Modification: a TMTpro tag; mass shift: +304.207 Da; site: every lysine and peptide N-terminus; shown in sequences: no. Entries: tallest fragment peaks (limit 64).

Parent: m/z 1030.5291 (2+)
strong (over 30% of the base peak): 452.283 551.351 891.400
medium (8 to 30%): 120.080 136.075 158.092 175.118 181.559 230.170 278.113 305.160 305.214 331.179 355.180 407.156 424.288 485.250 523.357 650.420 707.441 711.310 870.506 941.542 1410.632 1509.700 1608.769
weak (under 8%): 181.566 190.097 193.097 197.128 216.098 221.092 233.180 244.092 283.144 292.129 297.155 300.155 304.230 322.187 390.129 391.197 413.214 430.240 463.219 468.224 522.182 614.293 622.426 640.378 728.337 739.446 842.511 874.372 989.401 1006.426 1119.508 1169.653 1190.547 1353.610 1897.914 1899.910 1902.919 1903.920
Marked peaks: y1 175.12 | y2 322.19 | y3 485.25 | y4 614.29 | y5 728.34 | y6 891.40 | y7 1006.43 | y8 1119.51 | y9 1190.55 | y10 1353.61 | y11 1410.63 | y12 1509.70 | y13 1608.77 | b1 452.28 | b2 551.35 | b3 650.42 | b4 707.44 | b5 870.51 | b6 941.54 | b8 1169.65 | y1-NH3 158.09 | y2-NH3 305.16 | y3-NH3 468.22 | y5-NH3 711.31 | y6-NH3 874.37 | y7-NH3 989.40 | a1 424.29 | a2 523.36 | a3 622.43 | a5 842.51 | GY-CO internal 193.10 | NE-CO internal 216.10 | GY internal 221.09 | NE internal 244.09 | YN internal 278.11 | GYA internal 292.13 | ALD internal 300.16 | VGYA internal 391.20 | YNE internal 407.16 | YALD internal 463.22 | DYNE internal 522.18 | imm. F 120.08 | imm. Y 136.08 | intact tag 305.21
Proposed sequence: FVVGYALDYNEYFR
Conf.: high, 99%
Mods: only the fixed ones; Elemental formula: C93[13C]7H139N19[15N]2O26; Mass error: +2.9 ppm; Cleavages seen: 13 of 13; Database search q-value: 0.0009; Precursor neutral mass: 2059.044 Da; Stretches of unproven order: none

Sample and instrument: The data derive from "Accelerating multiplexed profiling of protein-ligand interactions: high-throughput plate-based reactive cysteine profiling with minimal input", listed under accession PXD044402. This sample is of Homo sapiens origin. The study develops a plate-based, low-input, 18-plex TMT reactive cysteine profiling platform and uses it to screen electrophile libraries and covalent drugs for cysteine engagement in native human cell proteomes. Compound-treated lysates are labelled with a desthiobiotin iodoacetamide probe, multiplexed with TMT, enriched on streptavidin and analysed by LC-MS/MS. HEK293T lysate (10–20 µg) treated with compounds (50 µM, 1 h), DBIA probe labelling, SP3 one-pot digestion (Lys-C/trypsin), TMT 18-plex labelling, streptavidin enrichment of probe-labelled cysteine peptides, fractionation, Orbitrap Eclipse LC-MS/MS. The sample: strain: HEK293T; material: cell lysate; extract: DBIA-labelled cysteine peptides, streptavidin enrichment. The peptides come from proteins digested with trypsin. Recorded with HCD fragmentation (instrument: Orbitrap Eclipse).